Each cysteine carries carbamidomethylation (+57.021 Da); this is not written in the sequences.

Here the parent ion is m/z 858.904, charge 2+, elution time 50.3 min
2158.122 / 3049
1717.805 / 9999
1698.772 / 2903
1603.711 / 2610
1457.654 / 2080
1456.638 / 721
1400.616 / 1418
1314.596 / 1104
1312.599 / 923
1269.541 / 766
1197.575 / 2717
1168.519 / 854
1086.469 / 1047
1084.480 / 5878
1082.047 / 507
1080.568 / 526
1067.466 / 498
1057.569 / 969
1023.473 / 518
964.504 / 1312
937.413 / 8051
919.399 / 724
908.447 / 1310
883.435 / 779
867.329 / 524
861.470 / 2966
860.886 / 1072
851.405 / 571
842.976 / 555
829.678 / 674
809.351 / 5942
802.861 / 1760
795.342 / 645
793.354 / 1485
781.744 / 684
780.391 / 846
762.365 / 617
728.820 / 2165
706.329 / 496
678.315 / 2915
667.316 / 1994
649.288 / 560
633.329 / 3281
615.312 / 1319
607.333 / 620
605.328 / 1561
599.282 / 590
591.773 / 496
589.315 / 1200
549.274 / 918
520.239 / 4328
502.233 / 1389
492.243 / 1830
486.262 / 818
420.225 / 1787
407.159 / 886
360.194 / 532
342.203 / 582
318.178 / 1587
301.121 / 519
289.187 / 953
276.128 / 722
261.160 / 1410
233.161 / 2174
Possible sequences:
* IFGSDLFQMEEMAAK (near certain)
Modifications: none; Formula: C76H117N17O24S2; Theoretical neutral mass: 1715.7899 Da; Precursor neutral mass: 1715.793 Da; Residues the ladder does not order: A13-K15
Matched peaks:
  233.161 a2+
  261.160 b2+
  289.187 y3+
  318.178 b3+
  420.225 y4+
  492.243 a5+
  502.233 b5-H2O+
  520.239 b5+
  549.274 y5+
  599.282 y10++
  605.328 a6+
  615.312 b6-H2O+
  633.329 b6+
  678.315 y6+
  728.820 y13++
  780.391 b7+
  793.354 y14-H2O++
  809.351 y7+
  908.447 b8+
  919.399 y8-H2O+
  937.413 y8+
  1067.466 y9-NH3+
  1084.480 y9+
  1168.519 b10+
  1197.575 y10+
  1312.599 y11+
  1456.638 y13+
  1603.711 y14+

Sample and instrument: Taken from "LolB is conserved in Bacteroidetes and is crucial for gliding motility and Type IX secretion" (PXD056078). Sample source (organism): Flavobacterium johnsoniae. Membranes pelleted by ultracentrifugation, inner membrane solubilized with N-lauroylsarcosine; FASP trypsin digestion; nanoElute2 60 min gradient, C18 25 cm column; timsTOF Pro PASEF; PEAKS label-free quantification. Cleavage enzyme: trypsin. Acquisition instrument: timsTOF Pro.